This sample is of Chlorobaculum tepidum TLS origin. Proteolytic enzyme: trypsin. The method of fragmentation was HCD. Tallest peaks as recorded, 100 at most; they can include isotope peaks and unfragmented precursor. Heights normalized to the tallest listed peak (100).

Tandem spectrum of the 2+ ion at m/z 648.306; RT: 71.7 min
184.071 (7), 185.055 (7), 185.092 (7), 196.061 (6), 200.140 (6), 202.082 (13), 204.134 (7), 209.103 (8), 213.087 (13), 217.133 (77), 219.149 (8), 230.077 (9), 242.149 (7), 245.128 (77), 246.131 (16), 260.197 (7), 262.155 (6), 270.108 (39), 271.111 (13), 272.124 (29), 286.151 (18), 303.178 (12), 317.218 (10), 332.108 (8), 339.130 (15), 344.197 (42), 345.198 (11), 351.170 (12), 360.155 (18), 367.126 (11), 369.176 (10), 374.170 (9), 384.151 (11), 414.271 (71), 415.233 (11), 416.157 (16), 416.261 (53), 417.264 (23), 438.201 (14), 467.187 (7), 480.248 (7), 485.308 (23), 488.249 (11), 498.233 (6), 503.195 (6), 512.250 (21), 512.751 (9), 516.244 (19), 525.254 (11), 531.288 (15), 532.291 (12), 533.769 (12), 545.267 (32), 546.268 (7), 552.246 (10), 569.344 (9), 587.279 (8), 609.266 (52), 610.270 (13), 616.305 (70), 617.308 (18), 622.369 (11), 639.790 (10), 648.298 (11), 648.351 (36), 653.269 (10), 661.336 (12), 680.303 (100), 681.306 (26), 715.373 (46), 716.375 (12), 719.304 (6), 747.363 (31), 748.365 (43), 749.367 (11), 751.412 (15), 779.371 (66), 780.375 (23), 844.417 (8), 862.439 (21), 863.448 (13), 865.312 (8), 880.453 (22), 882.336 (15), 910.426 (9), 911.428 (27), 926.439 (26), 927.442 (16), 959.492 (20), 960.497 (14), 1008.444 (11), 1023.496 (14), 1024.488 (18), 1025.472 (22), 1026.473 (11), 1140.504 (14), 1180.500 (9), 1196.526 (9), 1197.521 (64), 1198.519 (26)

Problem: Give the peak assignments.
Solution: y2 +LK 260.197; y3 +G 317.218; y4 +P 414.271; y5 +A 485.308; y6 +H 622.369; y7 +E 751.412; y8 +E 880.453; y9++ +W 533.769; b2 +ND 230.077; b3 +W 416.157; b7 882.336; y6-NH3++ 303.178; y8-H2O 862.439; y9-NH3++ 525.254; b7-NH3 865.312; a2 202.082; p-NH3++ 639.790; y8-H2O isotope 863.448

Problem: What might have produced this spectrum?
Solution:
- NDWEEHAPGLK 99%
Probably co-isolated: VGDPFVAGNSM[+15.9949]GK/2 at m/z 647.81, with y2 204.134; b3 272.124; y3 351.170; b4 369.176; y4 438.201; b5 516.244; y5 552.246; y6 609.266; y7 680.303; y8 779.371; y9 926.439; y10 1023.496